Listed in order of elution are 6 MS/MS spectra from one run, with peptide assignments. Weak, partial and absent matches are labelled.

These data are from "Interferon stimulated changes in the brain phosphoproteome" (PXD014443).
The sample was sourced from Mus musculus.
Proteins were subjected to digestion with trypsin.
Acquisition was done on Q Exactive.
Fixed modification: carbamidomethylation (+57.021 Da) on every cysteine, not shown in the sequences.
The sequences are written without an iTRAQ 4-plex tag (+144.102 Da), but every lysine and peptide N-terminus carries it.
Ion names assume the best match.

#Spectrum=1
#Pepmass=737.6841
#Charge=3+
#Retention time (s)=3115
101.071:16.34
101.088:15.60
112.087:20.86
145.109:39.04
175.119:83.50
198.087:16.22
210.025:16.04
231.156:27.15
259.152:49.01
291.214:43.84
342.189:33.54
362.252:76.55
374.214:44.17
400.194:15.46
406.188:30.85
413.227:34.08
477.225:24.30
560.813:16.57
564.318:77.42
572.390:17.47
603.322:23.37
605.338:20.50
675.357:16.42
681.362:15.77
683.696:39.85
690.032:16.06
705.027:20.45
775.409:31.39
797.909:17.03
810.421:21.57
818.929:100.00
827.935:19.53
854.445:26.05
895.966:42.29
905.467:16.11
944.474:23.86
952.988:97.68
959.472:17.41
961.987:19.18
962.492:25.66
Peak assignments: [(175.119, "y1"), (603.322, "y5"), (775.409, "y7"), (564.318, "y10(2+)"), (259.152, "b1"), (406.188, "b2"), (477.225, "b3"), (400.194, "y3-NH3"), (818.929, "y15-H3PO4(2+)"), (854.445, "y16-H3PO4(2+)"), (342.189, "b2-CH4SO"), (413.227, "b3-CH4SO"), (231.156, "a1"), (705.027, "precursor-H3PO4(3+)"), (101.071, "imm Q"), (112.087, "imm R-NH3"), (145.109, "intact tag")]
Possible sequences:
- NM[+15.9949]APSQQS[+79.9663]PVRTASVNQR (low)
- NM[+15.9949]APS[+79.9663]QQSPVRTASVNQR (very low)
The site of the modification is ambiguous.

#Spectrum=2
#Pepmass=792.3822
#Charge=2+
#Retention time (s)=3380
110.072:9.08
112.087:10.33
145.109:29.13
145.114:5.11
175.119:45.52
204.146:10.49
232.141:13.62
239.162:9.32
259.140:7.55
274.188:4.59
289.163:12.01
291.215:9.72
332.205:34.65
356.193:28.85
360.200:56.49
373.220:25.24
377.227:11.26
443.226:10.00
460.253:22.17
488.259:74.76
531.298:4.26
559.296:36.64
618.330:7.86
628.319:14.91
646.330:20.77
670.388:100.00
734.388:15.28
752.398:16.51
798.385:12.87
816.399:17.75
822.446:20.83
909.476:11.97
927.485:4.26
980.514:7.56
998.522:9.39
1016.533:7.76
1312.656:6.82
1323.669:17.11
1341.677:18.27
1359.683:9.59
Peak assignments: [(175.119, "y1"), (373.220, "y3"), (460.253, "y4"), (670.388, "y6"), (232.141, "b1"), (289.163, "b2"), (360.200, "b3"), (488.259, "b4"), (559.296, "b5"), (646.330, "b6"), (259.140, "y2-NH3"), (356.193, "y3-NH3"), (443.226, "y4-NH3"), (927.485, "y9-H3PO4"), (998.522, "y10-H3PO4"), (628.319, "b6-H2O"), (816.399, "b8-H3PO4"), (204.146, "a1"), (332.205, "a3"), (531.298, "a5"), (618.330, "a6"), (112.087, "imm R-NH3"), (145.109, "intact tag")]
Possible sequences:
- SGAQASST[+79.9663]PLSPTR (fairly high)
- SGAQASS[+79.9663]TPLSPTR (very low)
The site of the modification is ambiguous.
Mods: phosphorylation on T8; Calculated monoisotopic mass: 1582.7474 Da; Mass error: +1.5 ppm

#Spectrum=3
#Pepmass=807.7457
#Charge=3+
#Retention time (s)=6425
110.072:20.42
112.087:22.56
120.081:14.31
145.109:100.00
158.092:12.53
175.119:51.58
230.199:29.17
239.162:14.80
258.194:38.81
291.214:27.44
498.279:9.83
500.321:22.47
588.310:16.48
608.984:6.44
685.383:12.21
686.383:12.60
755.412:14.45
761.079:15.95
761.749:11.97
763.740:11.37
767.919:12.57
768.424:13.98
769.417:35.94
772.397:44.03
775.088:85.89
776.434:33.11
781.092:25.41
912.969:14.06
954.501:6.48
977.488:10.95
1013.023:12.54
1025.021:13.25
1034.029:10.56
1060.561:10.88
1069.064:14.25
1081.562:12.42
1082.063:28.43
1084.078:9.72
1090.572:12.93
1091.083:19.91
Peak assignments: [(175.119, "y1"), (588.310, "y5"), (772.397, "y7"), (258.194, "b1"), (500.321, "b3"), (686.383, "b5"), (685.383, "b10(2+)"), (158.092, "y1-NH3"), (954.501, "y9-H3PO4"), (776.434, "b12-H3PO4(2+)"), (230.199, "a1"), (775.088, "precursor-H3PO4(3+)"), (112.087, "imm R-NH3"), (145.109, "intact tag")]
Possible sequences:
- LLEGEEERLRLS[+79.9663]PSPTSQR (fairly high)
Mods: phosphorylation on S12; Calculated monoisotopic mass: 2420.2183 Da; Mass error: -1.2 ppm

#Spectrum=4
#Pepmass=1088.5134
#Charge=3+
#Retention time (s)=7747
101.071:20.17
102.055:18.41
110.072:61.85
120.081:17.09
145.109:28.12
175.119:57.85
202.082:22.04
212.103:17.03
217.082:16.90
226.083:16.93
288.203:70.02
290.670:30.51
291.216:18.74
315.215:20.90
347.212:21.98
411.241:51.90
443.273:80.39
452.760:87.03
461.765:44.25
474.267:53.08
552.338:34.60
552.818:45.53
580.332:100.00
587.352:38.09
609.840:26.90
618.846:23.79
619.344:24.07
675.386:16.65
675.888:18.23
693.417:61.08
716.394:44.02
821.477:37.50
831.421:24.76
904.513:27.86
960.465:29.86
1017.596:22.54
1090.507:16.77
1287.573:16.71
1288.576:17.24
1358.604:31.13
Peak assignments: [(175.119, "y1"), (288.203, "y2"), (474.267, "y4"), (587.352, "y5"), (716.394, "y6"), (831.421, "y7"), (960.465, "y8"), (315.215, "b2"), (443.273, "b3"), (580.332, "b4"), (290.670, "b4(2+)"), (693.417, "b5"), (347.212, "b5(2+)"), (821.477, "b6"), (411.241, "b6(2+)"), (461.765, "b7(2+)"), (618.846, "b10(2+)"), (675.386, "b11(2+)"), (1287.573, "y11-H3PO4"), (1358.604, "y12-H3PO4"), (904.513, "b7-H2O"), (452.760, "b7-H2O(2+)"), (1017.596, "b8-H2O"), (552.818, "b9-H2O(2+)"), (609.840, "b10-H2O(2+)"), (552.338, "a4"), (202.082, "internal-SN"), (217.082, "internal-SE"), (101.071, "imm Q"), (102.055, "imm E"), (110.072, "imm H"), (145.109, "intact tag"), (619.344, "b10(2+)+i"), (675.888, "b11(2+)+i"), (1288.576, "y11-H3PO4+i")]
Possible sequences:
- AVQHLQTISNLSENQAS[+79.9663]EEEDELGELR (fairly high)
Mods: phosphorylation on S17; Calculated monoisotopic mass: 3262.5113 Da; Mass error: +2.2 ppm

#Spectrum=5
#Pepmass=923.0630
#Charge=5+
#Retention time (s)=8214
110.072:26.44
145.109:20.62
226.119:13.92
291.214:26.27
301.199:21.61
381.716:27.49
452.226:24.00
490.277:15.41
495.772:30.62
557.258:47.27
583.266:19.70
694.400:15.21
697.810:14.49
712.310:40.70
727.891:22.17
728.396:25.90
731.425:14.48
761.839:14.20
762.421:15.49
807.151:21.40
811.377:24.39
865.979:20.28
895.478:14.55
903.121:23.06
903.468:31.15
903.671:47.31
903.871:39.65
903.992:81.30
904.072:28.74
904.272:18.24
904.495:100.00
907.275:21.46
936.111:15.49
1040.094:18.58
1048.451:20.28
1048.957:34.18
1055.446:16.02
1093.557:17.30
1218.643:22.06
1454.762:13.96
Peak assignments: [(291.214, "y1"), (762.421, "y5"), (381.716, "y5(2+)"), (495.772, "y7(2+)"), (1218.643, "y9"), (1454.762, "y11"), (727.891, "y11(2+)"), (903.992, "y15(2+)"), (1040.094, "y16(2+)"), (731.425, "y17(3+)"), (452.226, "b3"), (583.266, "b4"), (712.310, "b5"), (811.377, "b6"), (1055.446, "b8"), (895.478, "y15-NH3(2+)"), (697.810, "b11-H3PO4(2+)"), (761.839, "b12-H3PO4(2+)"), (1048.451, "b17-H3PO4(2+)"), (903.468, "precursor-H3PO4(5+)"), (490.277, "internal-PGVVH"), (110.072, "imm H"), (145.109, "intact tag"), (728.396, "y11(2+)+i"), (903.671, "precursor-H3PO4(5+)+i"), (903.871, "precursor-H3PO4(5+)+2i"), (904.072, "precursor-H3PO4(5+)+3i"), (904.495, "y15(2+)+i"), (1048.957, "b17-H3PO4(2+)+i")]
Possible sequences:
- GSYMEVEDNRS[+79.9663]QVETEDLILKPGVVHVIDIDRGEEK (fairly high)
Mods: phosphorylation on S11; Calculated monoisotopic mass: 4610.2941 Da; Mass error: -3.3 ppm

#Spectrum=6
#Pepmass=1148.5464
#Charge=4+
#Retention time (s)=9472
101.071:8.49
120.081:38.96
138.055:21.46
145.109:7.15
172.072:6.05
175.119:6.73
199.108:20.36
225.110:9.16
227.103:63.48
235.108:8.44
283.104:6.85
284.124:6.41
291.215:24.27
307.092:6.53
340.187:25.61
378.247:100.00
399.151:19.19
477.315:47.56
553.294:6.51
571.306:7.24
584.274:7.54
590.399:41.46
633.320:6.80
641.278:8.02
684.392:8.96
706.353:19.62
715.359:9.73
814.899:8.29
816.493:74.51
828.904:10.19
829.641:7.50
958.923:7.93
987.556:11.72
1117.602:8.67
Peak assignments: [(291.215, "y1"), (378.247, "y2"), (477.315, "y3"), (590.399, "y4"), (816.493, "y6"), (987.556, "y8"), (584.274, "b8(2+)"), (958.923, "b14(2+)"), (571.306, "b4-H3PO4"), (684.392, "b5-H3PO4"), (641.278, "b9-NH3(2+)"), (715.359, "b11-H3PO4(2+)"), (172.072, "internal-GN"), (199.108, "internal-PE-CO"), (227.103, "internal-PE"), (235.108, "internal-SF"), (284.124, "internal-PAD"), (340.187, "internal-PEL"), (399.151, "internal-PADD"), (101.071, "imm Q"), (120.081, "imm F"), (145.109, "intact tag")]
Possible sequences:
- NRSS[+79.9663]IHTFMTQPEYPADDELSQSFLDIQEGNPELVSK (low)
- NRS[+79.9663]SIHTFMTQPEYPADDELSQSFLDIQEGNPELVSK (very low)
- NRSSIHT[+79.9663]FMTQPEYPADDELSQSFLDIQEGNPELVSK (very low)
The site of the modification is ambiguous.